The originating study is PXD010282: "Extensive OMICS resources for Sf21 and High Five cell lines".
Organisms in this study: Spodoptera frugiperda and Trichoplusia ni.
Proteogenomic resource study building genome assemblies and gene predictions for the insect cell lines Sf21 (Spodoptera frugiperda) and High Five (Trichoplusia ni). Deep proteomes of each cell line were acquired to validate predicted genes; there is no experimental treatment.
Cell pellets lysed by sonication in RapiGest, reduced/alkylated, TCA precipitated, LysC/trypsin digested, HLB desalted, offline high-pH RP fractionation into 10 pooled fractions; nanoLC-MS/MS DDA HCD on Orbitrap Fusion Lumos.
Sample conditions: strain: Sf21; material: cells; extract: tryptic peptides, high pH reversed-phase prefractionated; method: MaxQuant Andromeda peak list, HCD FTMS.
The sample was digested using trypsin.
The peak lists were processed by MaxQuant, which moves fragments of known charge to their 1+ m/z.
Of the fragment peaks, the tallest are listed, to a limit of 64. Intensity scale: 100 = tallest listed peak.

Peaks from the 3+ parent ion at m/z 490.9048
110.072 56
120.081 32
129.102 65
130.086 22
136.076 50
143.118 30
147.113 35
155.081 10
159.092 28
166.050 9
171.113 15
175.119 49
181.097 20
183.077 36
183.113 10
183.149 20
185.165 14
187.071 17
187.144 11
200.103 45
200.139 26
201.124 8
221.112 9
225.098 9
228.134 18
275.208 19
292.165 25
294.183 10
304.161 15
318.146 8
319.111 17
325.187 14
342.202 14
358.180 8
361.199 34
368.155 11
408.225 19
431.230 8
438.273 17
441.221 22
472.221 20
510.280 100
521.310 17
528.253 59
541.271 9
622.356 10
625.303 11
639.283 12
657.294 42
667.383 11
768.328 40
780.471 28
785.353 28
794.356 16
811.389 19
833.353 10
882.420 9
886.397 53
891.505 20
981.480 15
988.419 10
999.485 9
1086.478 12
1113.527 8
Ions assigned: Imm-H (110.072) | y1 (175.119) | b2-CH4SO (181.097) | y3^2 (221.112) | b3-CH4SO (294.183) | y2 (304.161) | int(PIN) (325.187) | b3 (358.180) | b4-CH4SO (408.225) | int(PINI) (438.273) | y3 (441.221) | b4 (472.221) | b5-CH4SO (521.310) | y4 (528.253) | b6-CH4SO (622.356) | y5-H2O (639.283) | y5 (657.294) | y6-NH3 (768.328) | y6 (785.353) | y7 (886.397) | y8-H2O (981.480) | y8 (999.485) | y9 (1113.527)
Best match: M[Oxidation]PINITQESHER 99%
Formula: C60H99N19O22S
Precursor mass error: -0.5 ppm
Intensity explained: 38%
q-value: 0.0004
Neutral mass: 1469.693 Da
Residues whose order the peaks leave open: M1-I3